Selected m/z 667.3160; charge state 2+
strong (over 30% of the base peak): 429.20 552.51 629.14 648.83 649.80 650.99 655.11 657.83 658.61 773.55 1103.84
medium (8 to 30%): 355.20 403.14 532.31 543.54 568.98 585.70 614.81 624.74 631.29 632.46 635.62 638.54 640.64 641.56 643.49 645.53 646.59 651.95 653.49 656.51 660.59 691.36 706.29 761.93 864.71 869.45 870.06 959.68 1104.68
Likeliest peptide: TEGSGELQELDR, probability 99%
Calculated mass: 1332.6157 Da
Precursor mass error: +1.3 ppm
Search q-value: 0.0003
Residues the ladder does not order: T1-E2, G3-S4, G5-E6, L10-R12
Assignments: y3 at 403.14, y4 at 532.31, y10-18^2+ or b6-18 at 543.54, y10^2+ at 552.51, y5-17 at 643.49, b7-18 at 656.51, precursor-18^2+ at 658.61, y5 at 660.59, y6 at 773.55, y8 at 959.68, y10 at 1103.84, y10 isotope at 1104.68

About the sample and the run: Organism of origin: Selaginella moellendorffii. Conditions of this sample: run type: fraction series; material: green tissue; extract: native protein extract, size exclusion chromatography; fraction: SEC fraction 30. The proteins had been digested by trypsin. Instrument: Orbitrap Fusion Lumos. Fragment m/z values are accurate only to about 0.5.